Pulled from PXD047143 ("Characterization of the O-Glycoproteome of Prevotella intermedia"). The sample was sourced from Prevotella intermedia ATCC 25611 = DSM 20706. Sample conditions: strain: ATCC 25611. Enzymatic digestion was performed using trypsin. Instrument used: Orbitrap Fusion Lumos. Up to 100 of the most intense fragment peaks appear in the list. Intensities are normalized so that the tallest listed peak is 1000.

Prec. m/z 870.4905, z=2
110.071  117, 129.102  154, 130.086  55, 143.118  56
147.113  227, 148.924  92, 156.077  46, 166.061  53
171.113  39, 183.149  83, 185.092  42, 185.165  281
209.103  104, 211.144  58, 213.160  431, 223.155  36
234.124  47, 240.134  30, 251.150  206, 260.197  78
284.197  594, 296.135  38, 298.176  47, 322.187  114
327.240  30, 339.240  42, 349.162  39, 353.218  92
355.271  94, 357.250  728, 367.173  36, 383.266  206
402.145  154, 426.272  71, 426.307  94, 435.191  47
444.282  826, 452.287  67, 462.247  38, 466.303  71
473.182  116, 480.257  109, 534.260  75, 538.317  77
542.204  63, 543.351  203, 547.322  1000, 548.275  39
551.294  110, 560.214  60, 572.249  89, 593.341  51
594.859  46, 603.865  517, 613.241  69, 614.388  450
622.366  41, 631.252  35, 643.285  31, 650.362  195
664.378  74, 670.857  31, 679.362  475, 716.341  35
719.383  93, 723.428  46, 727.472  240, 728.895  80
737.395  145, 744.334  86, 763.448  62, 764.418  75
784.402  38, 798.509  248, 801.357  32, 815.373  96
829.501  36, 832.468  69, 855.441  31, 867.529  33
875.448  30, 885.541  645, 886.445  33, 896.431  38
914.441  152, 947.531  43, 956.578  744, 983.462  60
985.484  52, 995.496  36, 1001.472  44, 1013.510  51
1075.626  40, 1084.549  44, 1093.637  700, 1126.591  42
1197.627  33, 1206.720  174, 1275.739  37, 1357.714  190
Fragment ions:
110.071  imm(H)
129.102  y1-18
130.086  y1-17
143.118  internal AV-28
147.113  y1
171.113  internal AV
183.149  internal PL-28
185.092  internal SP
185.165  a2
209.103  internal HA
211.144  internal PL
213.160  b2
223.155  internal IH-28
251.150  internal IH
260.197  y2
284.197  b3
296.135  internal HAS
298.176  internal SPL
322.187  internal IHA
339.240  y3-18
355.271  a4
357.250  y3
367.173  internal HASA
383.266  b4
402.145  internal C[Trioxidation]IH
426.272  y4-18
435.191  internal IAVC[Trioxidation]
444.282  y4
473.182  internal C[Trioxidation]IHA
534.260  b5
538.317  y11-18^2
543.351  y5
547.322  y11^2
594.859  y12-18^2
603.865  y12^2
614.388  y6
679.362  y13^2
727.472  y7
728.895  y14^2
764.418  y15^2
784.402  b7
798.509  y8
855.441  b8
867.529  y9-18
885.541  y9
956.578  y10
995.496  b10-18
1013.510  b10
1075.626  y11-18
1093.637  y11
1126.591  b11
1197.627  b12
1206.720  y12
1357.714  y13
Interpretation: VIAVC[Trioxidation]IHASALAVSPLK (prob. 0.90)
Molecular formula: C77H134N20O23S
Precursor mass error: +0.7 ppm
Bond coverage: 15 of 16
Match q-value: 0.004